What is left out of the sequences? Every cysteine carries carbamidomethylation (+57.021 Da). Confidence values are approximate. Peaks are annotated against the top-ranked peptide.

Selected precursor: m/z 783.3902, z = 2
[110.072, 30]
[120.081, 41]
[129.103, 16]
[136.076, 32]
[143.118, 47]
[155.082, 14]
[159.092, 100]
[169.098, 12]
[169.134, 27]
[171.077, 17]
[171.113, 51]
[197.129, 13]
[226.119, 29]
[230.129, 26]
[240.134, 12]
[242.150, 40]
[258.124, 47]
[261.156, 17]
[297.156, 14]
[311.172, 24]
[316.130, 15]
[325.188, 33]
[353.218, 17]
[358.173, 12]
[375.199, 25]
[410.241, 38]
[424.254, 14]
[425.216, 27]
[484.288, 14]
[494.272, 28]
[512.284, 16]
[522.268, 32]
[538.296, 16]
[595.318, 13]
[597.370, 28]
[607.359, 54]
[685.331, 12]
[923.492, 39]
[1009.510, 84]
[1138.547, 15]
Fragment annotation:
120.081: immonium F
129.103: y1-H2O
136.076: immonium Y
143.118: a2
159.092: immonium W
169.134: internal PV-CO
171.113: b2
197.129: internal PV
230.129: internal AW-CO
242.150: b3
258.124: internal AW
261.156: y2
316.130: internal WE
325.188: internal PVQ
358.173: y3-NH3
375.199: y3
522.268: y4
685.331: y5
1009.510: y8
1138.547: y9
Potential peptides: {"GIAWEPVQYFNNK": "confident"}
Modifications: none; Monoisotopic mass: 1564.7674 Da; Bonds covered: 8 of 12; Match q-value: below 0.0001; Organism: Homo sapiens; Measured neutral mass: 1564.766 Da; Order taken from the database: G1-I2, P6-Q8, N12-K13

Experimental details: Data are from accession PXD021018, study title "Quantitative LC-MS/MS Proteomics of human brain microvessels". This one is from Homo sapiens. Recorded for this sample: material: brain microvessels; extract: tryptic peptides (FASP). The sample was digested using trypsin. MS/MS on Q Exactive HF, fragmentation by HCD.